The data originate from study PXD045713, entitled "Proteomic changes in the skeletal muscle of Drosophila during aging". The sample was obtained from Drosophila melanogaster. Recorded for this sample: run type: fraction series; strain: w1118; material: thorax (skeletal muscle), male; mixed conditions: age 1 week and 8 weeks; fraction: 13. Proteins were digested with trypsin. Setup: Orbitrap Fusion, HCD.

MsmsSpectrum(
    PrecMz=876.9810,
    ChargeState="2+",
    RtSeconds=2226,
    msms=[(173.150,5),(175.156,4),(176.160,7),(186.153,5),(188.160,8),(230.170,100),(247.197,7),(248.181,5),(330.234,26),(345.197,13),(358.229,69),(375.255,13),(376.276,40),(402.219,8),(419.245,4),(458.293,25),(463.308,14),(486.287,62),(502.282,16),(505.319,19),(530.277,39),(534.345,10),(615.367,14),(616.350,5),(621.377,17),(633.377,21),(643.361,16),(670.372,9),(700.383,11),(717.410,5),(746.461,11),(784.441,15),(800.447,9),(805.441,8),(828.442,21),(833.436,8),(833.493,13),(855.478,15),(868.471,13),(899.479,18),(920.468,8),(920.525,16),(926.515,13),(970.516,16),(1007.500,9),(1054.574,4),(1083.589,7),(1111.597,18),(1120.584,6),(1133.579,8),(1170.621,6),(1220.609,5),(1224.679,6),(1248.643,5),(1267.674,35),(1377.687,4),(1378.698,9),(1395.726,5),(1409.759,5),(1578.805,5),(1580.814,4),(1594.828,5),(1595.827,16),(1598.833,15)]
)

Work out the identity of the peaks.
intact tag (230.170) | a1 (330.234) | b1 (358.229) | y1 (376.276) | a2 (458.293) | b2 (486.287) | y2 (505.319) | y3-H2O (615.367) | y3-NH3 (616.350) | y3 (633.377) | b4 (670.372) | y4 (746.461) | a5 (805.441) | b5 (833.436) | y5 (833.493) | precursor-NH3++ (868.471) | b6 (920.468) | y6 (920.525) | b7 (1007.500) | y7 (1083.589) | b8 (1120.584) | y8 (1170.621) | b9 (1248.643) | y9 (1267.674) | b10 (1377.687) | y10-NH3 (1378.698) | y10 (1395.726)

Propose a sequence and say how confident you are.
(tmt)-QQPSYSSLQEK(tmt) [very strong]